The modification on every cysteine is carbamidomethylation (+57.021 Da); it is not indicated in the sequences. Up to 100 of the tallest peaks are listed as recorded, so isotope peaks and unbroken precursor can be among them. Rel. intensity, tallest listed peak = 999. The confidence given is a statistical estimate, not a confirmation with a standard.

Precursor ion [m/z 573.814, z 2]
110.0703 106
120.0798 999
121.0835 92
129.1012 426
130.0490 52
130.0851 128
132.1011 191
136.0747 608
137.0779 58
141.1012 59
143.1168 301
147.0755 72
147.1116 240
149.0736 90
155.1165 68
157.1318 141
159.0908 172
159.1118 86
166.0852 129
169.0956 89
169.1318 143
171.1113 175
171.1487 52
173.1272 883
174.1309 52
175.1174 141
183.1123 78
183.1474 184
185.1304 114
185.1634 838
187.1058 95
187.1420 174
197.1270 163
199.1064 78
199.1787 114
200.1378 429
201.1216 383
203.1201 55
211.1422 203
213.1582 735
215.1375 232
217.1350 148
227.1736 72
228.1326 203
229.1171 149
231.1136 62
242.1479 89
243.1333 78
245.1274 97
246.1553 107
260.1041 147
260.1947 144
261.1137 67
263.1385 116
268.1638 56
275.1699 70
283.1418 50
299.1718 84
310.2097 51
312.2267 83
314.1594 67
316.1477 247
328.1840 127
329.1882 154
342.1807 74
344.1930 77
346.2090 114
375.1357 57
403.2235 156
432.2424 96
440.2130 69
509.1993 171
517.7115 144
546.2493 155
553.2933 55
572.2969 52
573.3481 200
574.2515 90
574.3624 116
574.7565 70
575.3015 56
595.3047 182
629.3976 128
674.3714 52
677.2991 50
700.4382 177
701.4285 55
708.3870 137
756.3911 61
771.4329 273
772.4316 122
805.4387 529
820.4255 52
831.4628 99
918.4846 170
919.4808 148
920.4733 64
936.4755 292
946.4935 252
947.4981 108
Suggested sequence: SLDMAGLIAGAK (strong)
Formula: C49H87N13O16S
Monoisotopic mass: 1145.6114 Da
Backbone bonds with an ion: 7 of 11
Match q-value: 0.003
Observed mass: 1145.613 Da
Specificity: one end was not made by the enzyme
Order not fixed by the main ion series: S1-L2, G6-I8, G10-A11
Peak assignments:
147.1116 y_1
275.1699 y_3
346.2090 y_4
629.3976 y_7
700.4382 y_8
831.4628 y_9
946.4935 y_10
201.1216 b_2
316.1477 b_3
129.1012 y_1-H2O
130.0851 y_1-NH3
200.1378 y_2-H2O
183.1123 b_2-H2O
173.1272 a_2
174.1309 a_2 M+1
947.4981 y_10 M+1

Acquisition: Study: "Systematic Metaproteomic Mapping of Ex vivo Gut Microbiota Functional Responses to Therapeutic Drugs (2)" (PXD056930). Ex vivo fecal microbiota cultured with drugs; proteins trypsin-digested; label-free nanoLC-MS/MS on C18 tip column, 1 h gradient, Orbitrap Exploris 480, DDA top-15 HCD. Sample details: organism: human gut metagenome; material: feces (ex vivo cultured gut microbiota). Protease used: trypsin. Data were collected with HCD fragmentation on Orbitrap Exploris 480.